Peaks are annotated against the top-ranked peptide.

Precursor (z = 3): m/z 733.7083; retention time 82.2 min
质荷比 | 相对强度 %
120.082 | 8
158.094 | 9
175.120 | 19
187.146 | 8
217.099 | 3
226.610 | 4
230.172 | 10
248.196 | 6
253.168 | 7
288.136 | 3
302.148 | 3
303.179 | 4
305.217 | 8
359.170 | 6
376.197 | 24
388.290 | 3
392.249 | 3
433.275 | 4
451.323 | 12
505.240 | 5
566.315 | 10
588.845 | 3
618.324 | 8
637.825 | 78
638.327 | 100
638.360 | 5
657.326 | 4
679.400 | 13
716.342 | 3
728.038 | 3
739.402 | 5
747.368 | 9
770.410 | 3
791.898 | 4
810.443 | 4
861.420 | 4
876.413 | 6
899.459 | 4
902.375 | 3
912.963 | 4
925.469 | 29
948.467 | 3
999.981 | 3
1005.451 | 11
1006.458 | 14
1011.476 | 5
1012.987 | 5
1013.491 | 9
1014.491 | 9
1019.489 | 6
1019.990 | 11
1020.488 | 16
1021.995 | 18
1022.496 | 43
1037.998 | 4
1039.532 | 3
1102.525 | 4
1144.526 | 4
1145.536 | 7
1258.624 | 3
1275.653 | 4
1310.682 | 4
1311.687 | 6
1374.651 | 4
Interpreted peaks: y11++ iso1 at 638.327; y11++ at 637.825; b6 at 925.469; y4 at 376.197; y1 at 175.120; y9 iso1 at 1006.458; b4 at 679.400; y9 at 1005.451; b3 at 566.315; y7 at 747.368; y1-NH3 at 158.094; cleaved tag at 305.217; y6 at 618.324; y4-NH3 at 359.170; y8 at 876.413; y5 at 505.240; y10-NH3 at 1144.526; b5 at 810.443; parent-NH3+++ at 728.038; y3-NH3 at 302.148; b1 at 392.249
Proposed sequence: [TMTpro]-SSSLMDIREEELEGGSR (99%)
Mods: a TMTpro tag on the N-terminus | Formula: C83[13C]7H152N24[15N]2O35S | Bond coverage: 12 of 16 | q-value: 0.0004 | Taxon: Mus musculus | Stretches of unproven order: I7-R8, G14-S16

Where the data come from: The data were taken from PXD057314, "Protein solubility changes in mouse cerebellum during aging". The specimen is from Mus musculus. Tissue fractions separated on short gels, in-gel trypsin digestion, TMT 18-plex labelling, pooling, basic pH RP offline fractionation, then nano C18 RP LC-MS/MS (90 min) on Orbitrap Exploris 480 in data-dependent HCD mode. Conditions of this sample: run type: fraction series; material: cerebellum; fraction: 42. The proteins were cleaved with trypsin. Precursors were fragmented using HCD; instrument: Orbitrap Exploris 480.